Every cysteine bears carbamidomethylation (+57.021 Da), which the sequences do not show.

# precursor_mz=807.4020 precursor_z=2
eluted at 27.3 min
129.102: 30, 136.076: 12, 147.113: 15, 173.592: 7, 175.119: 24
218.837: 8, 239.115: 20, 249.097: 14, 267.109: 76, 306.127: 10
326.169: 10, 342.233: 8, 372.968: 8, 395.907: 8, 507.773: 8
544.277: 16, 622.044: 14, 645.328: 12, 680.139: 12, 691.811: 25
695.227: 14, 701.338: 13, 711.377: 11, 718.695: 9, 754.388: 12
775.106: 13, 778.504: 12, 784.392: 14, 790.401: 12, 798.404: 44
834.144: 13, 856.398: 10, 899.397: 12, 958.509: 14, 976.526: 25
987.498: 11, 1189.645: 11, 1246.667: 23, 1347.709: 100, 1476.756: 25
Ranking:
1. HETGGGVNFTLTQPR	0.99
Modified residues: none
Chemical formula: C69H108N22O23
Intensity explained: 53%
Cleavages seen: 7 of 14
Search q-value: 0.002
Neutral mass: 1612.789 Da
Order taken from the database: G5-V7, N8-F9, T10-P14
Assigned peaks: 175.119 = y1, 239.115 = a2, 249.097 = b2-18, 267.109 = b2, 798.404 = p-18^2+, 899.397 = b9, 958.509 = y8-18, 976.526 = y8, 1189.645 = y11, 1246.667 = y12, 1347.709 = y13, 1476.756 = y14

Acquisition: The digest was prepared with trypsin. Spectra were recorded on LTQ Orbitrap Elite using HCD fragmentation.